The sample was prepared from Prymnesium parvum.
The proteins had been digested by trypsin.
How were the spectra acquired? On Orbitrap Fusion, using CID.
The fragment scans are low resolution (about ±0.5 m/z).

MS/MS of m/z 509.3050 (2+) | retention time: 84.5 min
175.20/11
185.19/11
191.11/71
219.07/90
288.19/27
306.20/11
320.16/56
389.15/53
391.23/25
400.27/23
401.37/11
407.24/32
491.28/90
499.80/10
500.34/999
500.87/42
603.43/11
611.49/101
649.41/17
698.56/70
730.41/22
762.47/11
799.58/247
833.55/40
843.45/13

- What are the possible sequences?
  {"AFTSPLLIR": 0.99}

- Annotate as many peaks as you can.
  - 175.20: y1
- 288.19: y2
- 401.37: y3
- 611.49: y5
- 698.56: y6
- 799.58: y7
- 400.27: y7++
- 219.07: b2
- 320.16: b3
- 407.24: b4
- 730.41: b7
- 389.15: b4-H2O
- 191.11: a2
- 500.34: precursor-H2O++

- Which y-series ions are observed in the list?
  y1, y2, y3, y5, y6 and y7.

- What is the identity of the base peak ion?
  At m/z 500.34 the ion is precursor-H2O++, which denotes the whole peptide after loss of water.

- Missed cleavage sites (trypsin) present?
  Missed cleavages: none.